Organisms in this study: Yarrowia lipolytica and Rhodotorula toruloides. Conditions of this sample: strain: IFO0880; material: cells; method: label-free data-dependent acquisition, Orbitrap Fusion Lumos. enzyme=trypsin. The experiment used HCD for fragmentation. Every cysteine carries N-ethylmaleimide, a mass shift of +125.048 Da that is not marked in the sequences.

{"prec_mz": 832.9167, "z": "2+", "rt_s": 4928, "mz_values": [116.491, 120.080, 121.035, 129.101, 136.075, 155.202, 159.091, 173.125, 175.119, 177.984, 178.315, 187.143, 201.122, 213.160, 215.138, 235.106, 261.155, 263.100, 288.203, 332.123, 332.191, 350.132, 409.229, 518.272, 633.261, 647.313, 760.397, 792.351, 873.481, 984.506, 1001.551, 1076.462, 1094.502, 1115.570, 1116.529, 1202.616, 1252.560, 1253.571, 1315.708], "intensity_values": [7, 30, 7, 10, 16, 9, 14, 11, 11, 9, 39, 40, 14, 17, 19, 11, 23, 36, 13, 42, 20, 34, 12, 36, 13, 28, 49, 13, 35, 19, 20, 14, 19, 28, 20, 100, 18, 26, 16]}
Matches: {"FDSISNQILEWANK": 0.99}
Formula: C75H113N19O24; Calculated mass: 1663.8206 Da; Explained intensity: 64%; Observed mass: 1663.819 Da
Ions assigned: 120.080 = Imm-F, 129.101 = y1-H2O, 159.091 = Imm-W, 201.122 = int(SI), 235.106 = a2, 261.155 = y2, 263.100 = b2, 332.123 = b3-H2O, 332.191 = y3, 350.132 = b3, 518.272 = y4, 647.313 = y5, 760.397 = y6, 792.351 = b7, 873.481 = y7, 984.506 = y8-NH3, 1001.551 = y8, 1115.570 = y9, 1202.616 = y10, 1315.708 = y11